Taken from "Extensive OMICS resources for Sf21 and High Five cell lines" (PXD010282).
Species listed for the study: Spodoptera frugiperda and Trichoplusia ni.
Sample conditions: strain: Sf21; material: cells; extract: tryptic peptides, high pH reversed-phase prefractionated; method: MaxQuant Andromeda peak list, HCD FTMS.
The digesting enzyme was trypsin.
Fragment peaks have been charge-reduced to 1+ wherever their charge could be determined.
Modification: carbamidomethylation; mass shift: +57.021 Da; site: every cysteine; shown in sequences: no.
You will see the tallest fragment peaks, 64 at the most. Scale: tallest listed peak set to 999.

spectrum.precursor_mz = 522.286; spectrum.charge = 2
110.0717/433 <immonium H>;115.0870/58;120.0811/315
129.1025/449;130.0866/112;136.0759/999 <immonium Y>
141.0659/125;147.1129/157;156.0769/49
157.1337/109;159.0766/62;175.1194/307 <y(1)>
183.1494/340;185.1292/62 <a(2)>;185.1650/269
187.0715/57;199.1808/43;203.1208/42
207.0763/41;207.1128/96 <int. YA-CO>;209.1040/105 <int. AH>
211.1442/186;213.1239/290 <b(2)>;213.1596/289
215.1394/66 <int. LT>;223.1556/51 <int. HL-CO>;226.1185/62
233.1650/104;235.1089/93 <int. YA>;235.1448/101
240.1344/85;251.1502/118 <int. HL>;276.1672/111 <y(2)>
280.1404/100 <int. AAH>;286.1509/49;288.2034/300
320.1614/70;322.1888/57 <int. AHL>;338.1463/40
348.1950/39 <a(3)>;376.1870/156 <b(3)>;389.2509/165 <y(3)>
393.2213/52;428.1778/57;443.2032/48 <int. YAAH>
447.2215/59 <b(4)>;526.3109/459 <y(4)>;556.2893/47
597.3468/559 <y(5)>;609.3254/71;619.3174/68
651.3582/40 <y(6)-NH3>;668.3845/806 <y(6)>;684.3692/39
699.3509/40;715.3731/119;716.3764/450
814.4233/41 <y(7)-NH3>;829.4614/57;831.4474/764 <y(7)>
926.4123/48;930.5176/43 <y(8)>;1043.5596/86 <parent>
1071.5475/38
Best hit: (ac)-AVYAAHLTR (99%)
Monoisotopic mass: 1042.5560 Da
Share of listed intensity explained: 57%
Order not fixed by the main ion series: none